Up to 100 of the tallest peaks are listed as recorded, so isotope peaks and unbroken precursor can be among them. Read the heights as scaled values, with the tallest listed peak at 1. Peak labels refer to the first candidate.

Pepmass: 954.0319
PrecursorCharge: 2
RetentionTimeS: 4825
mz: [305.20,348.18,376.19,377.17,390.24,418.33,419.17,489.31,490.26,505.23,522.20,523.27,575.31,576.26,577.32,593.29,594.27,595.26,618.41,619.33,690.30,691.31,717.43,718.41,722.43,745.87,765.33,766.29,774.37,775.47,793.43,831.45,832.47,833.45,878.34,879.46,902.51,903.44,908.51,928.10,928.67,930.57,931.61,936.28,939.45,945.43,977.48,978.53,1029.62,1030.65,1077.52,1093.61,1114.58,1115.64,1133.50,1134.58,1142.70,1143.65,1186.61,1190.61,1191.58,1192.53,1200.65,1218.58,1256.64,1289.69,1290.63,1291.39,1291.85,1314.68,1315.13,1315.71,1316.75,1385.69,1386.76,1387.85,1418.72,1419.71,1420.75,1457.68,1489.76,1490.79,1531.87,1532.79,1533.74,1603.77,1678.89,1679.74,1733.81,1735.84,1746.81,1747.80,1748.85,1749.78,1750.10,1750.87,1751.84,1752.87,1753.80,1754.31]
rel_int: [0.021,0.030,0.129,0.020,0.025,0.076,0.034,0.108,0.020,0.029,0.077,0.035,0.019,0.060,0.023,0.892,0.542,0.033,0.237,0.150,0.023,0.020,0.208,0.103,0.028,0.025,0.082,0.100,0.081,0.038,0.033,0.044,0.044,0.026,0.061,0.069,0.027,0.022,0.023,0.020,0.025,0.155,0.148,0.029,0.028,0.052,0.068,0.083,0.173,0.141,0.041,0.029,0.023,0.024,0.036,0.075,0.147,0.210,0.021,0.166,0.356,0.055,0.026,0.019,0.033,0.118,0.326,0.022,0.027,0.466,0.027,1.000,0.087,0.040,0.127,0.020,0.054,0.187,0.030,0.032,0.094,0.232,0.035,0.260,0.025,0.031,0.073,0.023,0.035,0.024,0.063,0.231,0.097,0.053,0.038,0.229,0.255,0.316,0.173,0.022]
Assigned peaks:
522.20 → y4
593.29 → y5 +A
765.33 → y7 +GD
878.34 → y8 +I
977.48 → y9 +V
1133.50 → y11 +GV
1190.61 → y12 +G
1289.69 → y13 +V
1418.72 → y14 +E
1531.87 → y15 +L
766.29 → y15²⁺
376.19 → b1 +[TMTpro]-A
489.31 → b2 +L
618.41 → b3 +E
717.43 → b4 +V
774.37 → b5 +G
831.45 → b6 +G
930.57 → b7 +V
1029.62 → b8 +V
1142.70 → b9 +I
1314.68 → b11 +GD
1385.69 → b12 +A
505.23 → y4-NH3
575.31 → y5-H2O
576.26 → y5-NH3
690.30 → y6-H2O
1115.64 → y11-H2O
348.18 → a1
902.51 → a7
377.17 → b1 M+1
490.26 → b2 M+1
523.27 → y4 M+1
577.32 → y5-NH3 M+1
718.41 → b4 M+1
775.47 → b5 M+1
1030.65 → b8 M+1
Matches: {"[TMTpro]-ALEVGGVVIGDAPSYR": "high"}
Mods: a TMTpro tag on the N-terminus; Formula: C79[13C]7H140N20[15N]2O26; Precursor error: +0.4 ppm; Backbone bonds with an ion: 11 of 15; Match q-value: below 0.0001; Protein: Aldehyde dehydrogenase family protein (KY5_5834, A0A291QGX0); Protein's organism: Streptomyces formicae; Residues the ladder does not order: G10-D11, P13-R16

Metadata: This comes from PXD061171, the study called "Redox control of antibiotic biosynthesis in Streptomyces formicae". Sample source (organism): Streptomyces formicae. Conditions of this sample: material: whole-cell biomass; medium: SFM agar; time: 5 days growth. The digest was prepared with trypsin. How were the spectra acquired? On Orbitrap Eclipse, using CID. Fragments were measured at unit resolution, so match them within 0.5 m/z.